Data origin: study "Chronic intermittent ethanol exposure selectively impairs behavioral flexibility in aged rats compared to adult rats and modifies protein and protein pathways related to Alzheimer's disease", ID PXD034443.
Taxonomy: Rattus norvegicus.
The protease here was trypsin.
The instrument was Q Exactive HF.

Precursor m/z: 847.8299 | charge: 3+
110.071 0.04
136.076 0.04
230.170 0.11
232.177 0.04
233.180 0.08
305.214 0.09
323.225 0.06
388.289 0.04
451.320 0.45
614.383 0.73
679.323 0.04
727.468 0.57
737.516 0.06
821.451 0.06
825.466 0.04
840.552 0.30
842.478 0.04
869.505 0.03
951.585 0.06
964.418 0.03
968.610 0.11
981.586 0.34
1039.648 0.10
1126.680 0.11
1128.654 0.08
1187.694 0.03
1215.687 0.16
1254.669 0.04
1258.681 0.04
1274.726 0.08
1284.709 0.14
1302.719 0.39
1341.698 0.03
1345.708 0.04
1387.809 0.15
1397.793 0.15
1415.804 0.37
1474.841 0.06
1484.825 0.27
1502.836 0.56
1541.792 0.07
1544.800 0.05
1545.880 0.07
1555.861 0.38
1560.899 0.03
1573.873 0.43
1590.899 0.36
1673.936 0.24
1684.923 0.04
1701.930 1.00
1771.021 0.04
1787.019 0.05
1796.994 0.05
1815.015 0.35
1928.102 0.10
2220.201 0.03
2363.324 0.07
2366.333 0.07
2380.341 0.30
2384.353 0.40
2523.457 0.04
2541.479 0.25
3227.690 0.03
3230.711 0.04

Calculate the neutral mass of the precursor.
2540.468 Da, which is the difference m/z − 1.00728 multiplied by 3.

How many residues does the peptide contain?
Peptide length = 14 residues.

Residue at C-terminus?
It is lysine (K).

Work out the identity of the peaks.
[(451.320, "y1 +K[TMTpro]"), (614.383, "y2 +Y"), (727.468, "y3 +L"), (840.552, "y4 +L"), (968.610, "y5 +Q"), (1039.648, "y6 +A"), (1126.680, "y7 +S"), (1560.899, "y11"), (737.516, "b1 +[TMTpro]-K[TMTpro]"), (981.586, "b3 +ED"), (1128.654, "b4 +F"), (1215.687, "b5 +S"), (1302.719, "b6 +S"), (1415.804, "b7 +L"), (1502.836, "b8 +S"), (1573.873, "b9 +A"), (1701.930, "b10 +Q"), (1815.015, "b11 +L"), (1928.102, "b12 +L"), (951.585, "y5-17"), (1284.709, "b6-18"), (1397.793, "b7-18"), (1484.825, "b8-18"), (1555.861, "b9-18"), (1796.994, "b11-18"), (1187.694, "a5"), (1274.726, "a6"), (1387.809, "a7"), (1474.841, "a8"), (1545.880, "a9"), (1673.936, "a10"), (1787.019, "a11"), (2541.479, "prec"), (136.076, "immonium Y"), (305.214, "cleaved tag")]

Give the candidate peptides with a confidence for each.
[TMTpro]-K[TMTpro]EDFSSLSAQLLYK[TMTpro]
Conf.: confident, 99%